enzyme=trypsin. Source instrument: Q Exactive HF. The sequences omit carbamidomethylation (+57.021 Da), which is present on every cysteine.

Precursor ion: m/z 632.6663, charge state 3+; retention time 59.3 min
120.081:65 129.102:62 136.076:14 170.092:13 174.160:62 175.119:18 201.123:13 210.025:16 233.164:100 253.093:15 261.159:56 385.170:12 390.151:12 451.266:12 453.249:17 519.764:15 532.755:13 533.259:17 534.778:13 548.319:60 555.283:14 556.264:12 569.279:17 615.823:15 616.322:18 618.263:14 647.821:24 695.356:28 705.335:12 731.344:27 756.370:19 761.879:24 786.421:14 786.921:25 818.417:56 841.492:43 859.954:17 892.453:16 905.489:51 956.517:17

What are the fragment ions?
{"y(1) +R": 175.119, "y(3) +YL": 451.266, "y(4) +P": 548.319, "y(5) +M[Oxidation]": 695.356, "y(7) +PI": 905.489, "y(7)++": 453.249, "y(10)++ +HHD": 647.821, "y(11)++ +D": 705.335, "y(12)++ +L": 761.879, "y(13)++ +L": 818.417, "b(2) +LF": 261.159, "y(7)-CH4SO": 841.492, "y(8)-CH4SO": 956.517, "y(10)-CH4SO++": 615.823, "y(13)-CH4SO++": 786.421, "a(2)": 233.164, "int. DH": 253.093, "int. DHH": 390.151, "F immonium": 120.081, "Y immonium": 136.076, "y(10)-CH4SO++ isotope": 616.322, "y(13)-CH4SO++ isotope": 786.921}

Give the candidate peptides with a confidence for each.
LFLLDHHDPIM[Oxidation]PYLR
Probability correct: 99%